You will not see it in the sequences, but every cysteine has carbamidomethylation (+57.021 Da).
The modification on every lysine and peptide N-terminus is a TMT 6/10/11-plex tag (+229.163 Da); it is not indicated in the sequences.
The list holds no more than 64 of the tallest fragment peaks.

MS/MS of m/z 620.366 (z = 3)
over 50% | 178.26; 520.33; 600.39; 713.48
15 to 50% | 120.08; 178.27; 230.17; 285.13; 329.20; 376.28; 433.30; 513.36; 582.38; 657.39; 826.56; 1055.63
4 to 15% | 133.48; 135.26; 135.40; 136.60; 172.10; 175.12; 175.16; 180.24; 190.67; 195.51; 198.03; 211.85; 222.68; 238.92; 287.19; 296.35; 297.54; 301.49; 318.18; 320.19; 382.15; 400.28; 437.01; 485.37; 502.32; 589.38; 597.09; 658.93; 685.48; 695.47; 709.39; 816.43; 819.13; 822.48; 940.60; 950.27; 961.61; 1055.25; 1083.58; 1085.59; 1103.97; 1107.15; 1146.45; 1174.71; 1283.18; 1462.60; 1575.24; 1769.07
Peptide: GLLSLLNDFHSGK
P(correct): 99%
Molecular formula: C79[13C]8H141N19[15N]2O23
Calculated monoisotopic mass: 1858.0718 Da
Intensity explained: 60%
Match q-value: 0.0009
Precursor neutral mass: 1858.076 Da
Assigned peaks:
m/z 376.28: y1
m/z 433.30: y2
m/z 520.33: y3
m/z 657.39: y4
m/z 329.20: y4++
m/z 287.19: b1
m/z 400.28: b2
m/z 513.36: b3
m/z 600.39: b4
m/z 713.48: b5
m/z 826.56: b6
m/z 940.60: b7
m/z 1055.63: b8
m/z 502.32: y3-H2O
m/z 320.19: y4-H2O++
m/z 582.38: b4-H2O
m/z 695.47: b5-H2O
m/z 485.37: a3
m/z 685.48: a5
m/z 285.13: internal FH
m/z 120.08: imm(F)
m/z 230.17: tag ion

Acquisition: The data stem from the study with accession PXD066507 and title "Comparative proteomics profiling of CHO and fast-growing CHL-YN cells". Species of origin: Cricetulus griseus. The digest was prepared with trypsin. Acquisition details: instrument Orbitrap Fusion Lumos, fragmentation HCD.